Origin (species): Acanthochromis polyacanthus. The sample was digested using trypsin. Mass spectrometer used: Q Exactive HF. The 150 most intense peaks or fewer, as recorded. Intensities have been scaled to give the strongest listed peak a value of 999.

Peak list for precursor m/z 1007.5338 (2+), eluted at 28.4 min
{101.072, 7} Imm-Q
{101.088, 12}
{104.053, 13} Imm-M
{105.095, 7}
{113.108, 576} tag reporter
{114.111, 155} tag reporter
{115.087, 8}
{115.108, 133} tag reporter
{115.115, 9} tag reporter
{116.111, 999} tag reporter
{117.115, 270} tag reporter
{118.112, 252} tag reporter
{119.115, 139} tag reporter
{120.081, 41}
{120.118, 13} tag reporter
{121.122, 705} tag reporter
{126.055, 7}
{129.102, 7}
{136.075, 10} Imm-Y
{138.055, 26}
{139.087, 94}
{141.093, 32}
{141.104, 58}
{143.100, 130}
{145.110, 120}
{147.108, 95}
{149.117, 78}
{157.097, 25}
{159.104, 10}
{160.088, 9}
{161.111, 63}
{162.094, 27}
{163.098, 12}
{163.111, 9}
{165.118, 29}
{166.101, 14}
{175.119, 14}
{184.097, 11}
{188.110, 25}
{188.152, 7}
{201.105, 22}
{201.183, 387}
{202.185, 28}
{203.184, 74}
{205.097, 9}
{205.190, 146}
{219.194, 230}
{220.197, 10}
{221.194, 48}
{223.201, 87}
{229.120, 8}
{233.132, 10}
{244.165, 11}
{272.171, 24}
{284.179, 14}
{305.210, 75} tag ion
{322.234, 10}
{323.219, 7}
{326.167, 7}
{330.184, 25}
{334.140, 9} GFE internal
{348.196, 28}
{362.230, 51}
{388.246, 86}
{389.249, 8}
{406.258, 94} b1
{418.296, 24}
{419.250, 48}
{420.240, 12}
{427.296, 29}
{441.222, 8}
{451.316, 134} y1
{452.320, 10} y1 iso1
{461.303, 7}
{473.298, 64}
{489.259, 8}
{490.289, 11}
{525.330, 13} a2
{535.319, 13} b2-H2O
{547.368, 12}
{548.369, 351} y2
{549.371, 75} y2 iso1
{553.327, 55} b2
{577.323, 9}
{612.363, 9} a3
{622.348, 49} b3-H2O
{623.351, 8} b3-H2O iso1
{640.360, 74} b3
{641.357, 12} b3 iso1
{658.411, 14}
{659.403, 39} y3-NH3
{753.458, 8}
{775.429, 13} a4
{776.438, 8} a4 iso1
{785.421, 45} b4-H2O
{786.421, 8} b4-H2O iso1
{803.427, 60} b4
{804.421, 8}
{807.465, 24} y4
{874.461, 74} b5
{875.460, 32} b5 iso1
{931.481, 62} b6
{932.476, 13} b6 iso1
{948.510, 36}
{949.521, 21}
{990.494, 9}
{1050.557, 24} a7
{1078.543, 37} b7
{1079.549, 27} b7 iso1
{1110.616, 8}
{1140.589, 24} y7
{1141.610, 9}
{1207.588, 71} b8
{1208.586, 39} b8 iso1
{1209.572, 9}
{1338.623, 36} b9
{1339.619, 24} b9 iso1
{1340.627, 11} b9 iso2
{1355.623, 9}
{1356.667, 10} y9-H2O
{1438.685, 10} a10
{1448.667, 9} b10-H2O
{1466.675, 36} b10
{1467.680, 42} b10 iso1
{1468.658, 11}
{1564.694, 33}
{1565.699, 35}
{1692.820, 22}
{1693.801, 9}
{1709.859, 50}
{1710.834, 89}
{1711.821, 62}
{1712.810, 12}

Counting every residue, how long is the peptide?
Residue count: 12.

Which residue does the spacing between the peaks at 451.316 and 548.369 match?
Gap of 97.053 observed, consistent with residue mass 97.053 for proline (P).

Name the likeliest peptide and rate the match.
[iTRAQ8plex]-TFSYAGFEMQPK[iTRAQ8plex], 0.99

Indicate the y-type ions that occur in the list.
y1, y2, y4 and y7.

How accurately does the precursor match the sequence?
Error in ppm: +2.0 (calculated m/z 1007.5318).